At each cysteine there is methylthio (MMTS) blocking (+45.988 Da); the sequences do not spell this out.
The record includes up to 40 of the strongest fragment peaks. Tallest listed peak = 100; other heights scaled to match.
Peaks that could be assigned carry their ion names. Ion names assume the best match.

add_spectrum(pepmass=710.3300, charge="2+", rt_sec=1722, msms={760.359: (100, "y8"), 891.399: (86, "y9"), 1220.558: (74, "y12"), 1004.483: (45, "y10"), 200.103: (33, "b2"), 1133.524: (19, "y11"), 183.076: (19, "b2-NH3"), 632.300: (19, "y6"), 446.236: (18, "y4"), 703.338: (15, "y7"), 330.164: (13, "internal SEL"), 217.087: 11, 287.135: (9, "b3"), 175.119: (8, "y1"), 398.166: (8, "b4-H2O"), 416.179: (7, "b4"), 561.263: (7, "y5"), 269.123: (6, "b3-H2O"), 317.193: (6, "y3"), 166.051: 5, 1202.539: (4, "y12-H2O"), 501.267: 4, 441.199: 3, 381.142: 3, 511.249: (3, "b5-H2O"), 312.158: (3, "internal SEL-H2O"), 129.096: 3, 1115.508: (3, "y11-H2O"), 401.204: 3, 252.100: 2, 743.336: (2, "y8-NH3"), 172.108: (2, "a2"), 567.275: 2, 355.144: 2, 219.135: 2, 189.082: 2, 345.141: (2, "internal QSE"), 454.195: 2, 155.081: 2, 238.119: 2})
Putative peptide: AQSELMGAADEAAR
Estimated confidence: firm, 99%
Protein: ATP synthase F(1) complex subunit delta, mitochondrial (ATP5F1D, A0AAD8FTA5) | Order not shown by the fragments: A1-Q2

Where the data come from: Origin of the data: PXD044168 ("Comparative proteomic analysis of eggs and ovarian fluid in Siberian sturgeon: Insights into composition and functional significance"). Sample organism: Acipenser baerii. The enzyme used for digestion was trypsin. Source instrument: Orbitrap Exploris 480.